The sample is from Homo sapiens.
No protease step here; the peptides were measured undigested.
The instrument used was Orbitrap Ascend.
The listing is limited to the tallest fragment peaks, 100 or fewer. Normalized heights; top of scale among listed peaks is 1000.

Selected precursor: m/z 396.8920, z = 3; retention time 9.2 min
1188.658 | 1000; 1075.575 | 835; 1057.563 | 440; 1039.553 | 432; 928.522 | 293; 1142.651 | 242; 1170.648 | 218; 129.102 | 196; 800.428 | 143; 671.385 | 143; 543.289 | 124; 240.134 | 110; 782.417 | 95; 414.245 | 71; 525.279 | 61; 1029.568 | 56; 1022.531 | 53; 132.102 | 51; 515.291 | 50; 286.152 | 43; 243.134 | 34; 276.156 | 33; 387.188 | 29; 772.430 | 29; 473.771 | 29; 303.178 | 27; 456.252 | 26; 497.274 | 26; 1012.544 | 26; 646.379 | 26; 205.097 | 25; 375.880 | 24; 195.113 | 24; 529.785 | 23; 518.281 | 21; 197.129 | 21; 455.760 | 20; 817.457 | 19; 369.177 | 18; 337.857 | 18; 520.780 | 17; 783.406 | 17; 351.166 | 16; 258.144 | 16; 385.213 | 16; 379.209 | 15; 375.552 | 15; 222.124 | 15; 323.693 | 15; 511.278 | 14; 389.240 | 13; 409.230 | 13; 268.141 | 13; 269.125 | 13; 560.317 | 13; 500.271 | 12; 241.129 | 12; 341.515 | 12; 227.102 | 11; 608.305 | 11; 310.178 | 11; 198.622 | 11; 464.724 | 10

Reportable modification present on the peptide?
The answer is no.

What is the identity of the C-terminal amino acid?
Leucine or isoleucine, L/I.

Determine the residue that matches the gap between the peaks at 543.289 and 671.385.
Subtraction gives 128.096, which matches the residue mass of lysine (K) (128.095).

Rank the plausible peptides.
REKEKEKEL
Confidence in the match: confident, 99%

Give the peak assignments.
132.102 is y1, 198.622 is b3-H2O^2, 243.134 is y2-H2O, 268.141 is b2-H2O, 269.125 is b2-NH3, 286.152 is b2, 323.693 is y5^2, 369.177 is int. EKE-H2O, 379.209 is y6-H2O^2, 387.188 is int. EKE, 389.240 is y3, 414.245 is b3, 455.760 is b7-H2O^2, 456.252 is b7-NH3^2, 500.271 is y4-H2O, 515.291 is a4, 518.281 is y4, 525.279 is b4-H2O, 543.289 is b4, 646.379 is y5, 671.385 is b5, 772.430 is a6, 782.417 is b6-H2O, 783.406 is b6-NH3, 800.428 is b6, 928.522 is b7, 1029.568 is a8, 1039.553 is b8-H2O, 1057.563 is b8, 1188.658 is precursor